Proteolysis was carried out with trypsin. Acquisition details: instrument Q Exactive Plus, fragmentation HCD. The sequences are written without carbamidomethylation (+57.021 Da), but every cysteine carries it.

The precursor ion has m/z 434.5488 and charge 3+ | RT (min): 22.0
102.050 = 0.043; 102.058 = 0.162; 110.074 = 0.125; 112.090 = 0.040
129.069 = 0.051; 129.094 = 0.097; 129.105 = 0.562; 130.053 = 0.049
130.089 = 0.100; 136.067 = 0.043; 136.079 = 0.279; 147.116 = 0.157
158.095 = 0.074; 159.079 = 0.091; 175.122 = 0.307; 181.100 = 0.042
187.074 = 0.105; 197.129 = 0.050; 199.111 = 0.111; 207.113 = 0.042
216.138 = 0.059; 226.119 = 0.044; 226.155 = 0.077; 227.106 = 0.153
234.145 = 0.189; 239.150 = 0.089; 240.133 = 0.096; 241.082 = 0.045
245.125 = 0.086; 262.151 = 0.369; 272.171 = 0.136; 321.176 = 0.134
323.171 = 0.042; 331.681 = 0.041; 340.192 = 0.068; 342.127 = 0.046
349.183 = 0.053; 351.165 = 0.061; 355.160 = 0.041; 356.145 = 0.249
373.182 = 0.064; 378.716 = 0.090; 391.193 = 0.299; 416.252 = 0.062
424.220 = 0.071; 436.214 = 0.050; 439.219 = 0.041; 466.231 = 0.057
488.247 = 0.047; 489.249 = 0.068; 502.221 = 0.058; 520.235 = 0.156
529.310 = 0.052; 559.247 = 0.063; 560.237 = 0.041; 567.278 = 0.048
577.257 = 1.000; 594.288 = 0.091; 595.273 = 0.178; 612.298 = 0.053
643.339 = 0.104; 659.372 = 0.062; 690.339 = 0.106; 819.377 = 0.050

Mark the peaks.
y2 (262.151), y3 (391.193), y4 (520.235), y5 (577.257), y6 (690.339), y7 (819.377), b5 (612.298), y2-17 (245.125), y3-18 (373.182), y4-18 (502.221), y5-18 (559.247), b2-18 (239.150), b2-17 (240.133), b4-17 (466.231), b5-18 (594.288), b5-17 (595.273), KP internal (226.155), PEE internal (356.145)

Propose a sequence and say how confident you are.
{"QKPEEIGEESR": "almost certain, 99%"}

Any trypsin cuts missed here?
No missed cleavages.

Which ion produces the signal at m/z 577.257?
m/z 577.257 is due to y5, that is, the last 5 residues (GEESR), charge 1+.